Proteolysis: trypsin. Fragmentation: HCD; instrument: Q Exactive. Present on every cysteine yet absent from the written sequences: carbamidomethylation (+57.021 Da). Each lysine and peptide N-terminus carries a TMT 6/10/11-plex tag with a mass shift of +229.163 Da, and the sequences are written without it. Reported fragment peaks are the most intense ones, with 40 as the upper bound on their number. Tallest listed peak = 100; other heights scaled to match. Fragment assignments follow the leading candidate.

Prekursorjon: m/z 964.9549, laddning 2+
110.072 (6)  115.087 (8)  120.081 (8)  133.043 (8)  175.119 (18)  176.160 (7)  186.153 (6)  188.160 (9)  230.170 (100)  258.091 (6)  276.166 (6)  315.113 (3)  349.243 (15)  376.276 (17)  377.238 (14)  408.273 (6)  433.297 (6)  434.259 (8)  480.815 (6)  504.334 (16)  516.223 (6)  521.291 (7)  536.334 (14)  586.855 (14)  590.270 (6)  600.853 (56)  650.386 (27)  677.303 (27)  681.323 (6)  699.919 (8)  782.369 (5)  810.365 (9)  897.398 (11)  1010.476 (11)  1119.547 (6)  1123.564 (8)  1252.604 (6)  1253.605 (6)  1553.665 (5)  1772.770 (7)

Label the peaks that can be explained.
y1 (175.119), y2 (276.166), y5 (590.270), y6 (677.303), y10 (1119.547), b1 (377.238), b2 (434.259), b3 (521.291), b4 (681.323), b5 (810.365), b6 (897.398), b7 (1010.476), b8 (1123.564), b9 (1252.604), y4-NH3 (516.223), a1 (349.243), a5 (782.369), internal GPC (315.113), imm(F) (120.081), imm(C(cam)) (133.043), whole tag (230.170), b9 iso1 (1253.605)

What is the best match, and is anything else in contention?
FGSCESLLESGPCTR
Reliability: very strong

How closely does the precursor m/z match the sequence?
The theoretical value, m/z 964.9558, yields a relative error of -1.0 ppm.